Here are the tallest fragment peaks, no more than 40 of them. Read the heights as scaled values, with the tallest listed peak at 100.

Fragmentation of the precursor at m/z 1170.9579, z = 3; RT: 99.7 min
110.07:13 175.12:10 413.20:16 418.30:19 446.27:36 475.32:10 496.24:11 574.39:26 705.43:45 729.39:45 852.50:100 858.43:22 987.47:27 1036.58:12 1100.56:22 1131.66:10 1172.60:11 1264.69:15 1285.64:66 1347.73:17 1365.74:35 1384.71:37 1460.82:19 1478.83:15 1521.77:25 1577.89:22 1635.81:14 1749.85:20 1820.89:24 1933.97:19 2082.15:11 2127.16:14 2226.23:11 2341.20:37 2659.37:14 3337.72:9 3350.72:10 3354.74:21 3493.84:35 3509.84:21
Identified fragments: 175.12 is y1+ +R, 446.27 is y4+ +SLA, 729.39 is y7+ +PAD, 858.43 is y8+ +E, 987.47 is y9+ +E, 1100.56 is y10+ +I, 1285.64 is y12+ +NA, 1384.71 is y13+ +V, 1521.77 is y14+ +H, 1635.81 is y15+ +N, 1749.85 is y16+ +N, 1820.89 is y17+ +A, 1933.97 is y18+ +L, 2659.37 is y25+, 418.30 is b1+ +(tmtpro)-L, 475.32 is b2+ +G, 574.39 is b3+ +V, 705.43 is b4+ +M, 852.50 is b5+ +F, 1036.58 is b7+ +PS, 1264.69 is b9+ +LD, 1365.74 is b10+ +T, 1478.83 is b11+ +L, 1577.89 is b12+ +V, 2127.16 is b17+, 2226.23 is b18+ +V, 1172.60 is y22-H2O++, 1131.66 is b8-H2O+, 1347.73 is b10-H2O+, 1460.82 is b11-H2O+, 413.20 is int(PSLD), 110.07 is immonium H
Candidates, best first:
1) (tmtpro)-LGVMFPSLDTLVLANNHVNAIEEPADSLAR (firm, 99%)
PTMs: a TMTpro tag on the N-terminus; Monoisotopic mass: 3509.8513 Da; Error: +0.2 ppm; Intensity explained: 84%; Cleavages seen: 22 of 29; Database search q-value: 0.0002; Organism: Rattus norvegicus; Observed mass: 3509.852 Da; Residues the ladder does not order: P6-S7, L8-D9, N19-A20, P24-D26, S27-A29

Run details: organism=Rattus norvegicus. Recorded for this sample: material: hippocampus; time: young adult (8 weeks old at start); tmt mix: ethanol gavage and water gavage rats; fraction: 14. Protein cleavage by trypsin. Data were collected on Q Exactive HF.